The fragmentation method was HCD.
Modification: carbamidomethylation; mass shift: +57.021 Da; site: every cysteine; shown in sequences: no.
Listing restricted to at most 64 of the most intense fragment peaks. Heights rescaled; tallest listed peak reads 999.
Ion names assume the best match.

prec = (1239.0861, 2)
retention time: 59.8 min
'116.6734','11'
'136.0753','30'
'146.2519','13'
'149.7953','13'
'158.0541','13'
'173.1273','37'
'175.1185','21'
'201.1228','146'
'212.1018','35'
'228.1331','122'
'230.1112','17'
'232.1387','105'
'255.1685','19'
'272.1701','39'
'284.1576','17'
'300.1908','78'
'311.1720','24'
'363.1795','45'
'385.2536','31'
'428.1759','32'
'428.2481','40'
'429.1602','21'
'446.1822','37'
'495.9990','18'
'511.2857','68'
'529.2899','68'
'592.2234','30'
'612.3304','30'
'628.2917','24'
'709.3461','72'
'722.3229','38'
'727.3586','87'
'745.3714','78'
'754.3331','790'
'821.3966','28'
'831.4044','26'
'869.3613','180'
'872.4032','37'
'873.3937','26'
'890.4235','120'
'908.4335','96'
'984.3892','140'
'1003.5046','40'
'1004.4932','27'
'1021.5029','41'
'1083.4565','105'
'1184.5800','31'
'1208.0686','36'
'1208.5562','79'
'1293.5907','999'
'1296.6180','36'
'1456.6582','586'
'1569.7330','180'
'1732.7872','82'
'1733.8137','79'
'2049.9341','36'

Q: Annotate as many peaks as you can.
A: 175.1185 y1 +R | 232.1387 y2 +G | 363.1795 y3 +M | 754.3331 y6 +PYM | 869.3613 y7 +D | 984.3892 y8 +D | 1083.4565 y9 +V | 1293.5907 y11 +PI | 1456.6582 y12 +Y | 1569.7330 y13 +I | 1732.7872 y14 +Y | 2049.9341 y17 +TTD | 201.1228 b2 +SL | 300.1908 b3 +V | 428.2481 b4 +Q | 745.3714 b7 +TTD | 908.4335 b8 +Y | 1184.5800 b10 +IY | 511.2857 b5-H2O | 612.3304 b6-H2O | 727.3586 b7-H2O | 890.4235 b8-H2O | 1003.5046 b9-H2O | 1004.4932 b9-NH3 | 173.1273 a2 | 212.1018 internal QT-H2O | 228.1331 internal VQ | 230.1112 internal QT | 136.0753 imm Y

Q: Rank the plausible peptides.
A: SLVQTTDYIYPIVDDPYMMGR
Match confidence: confident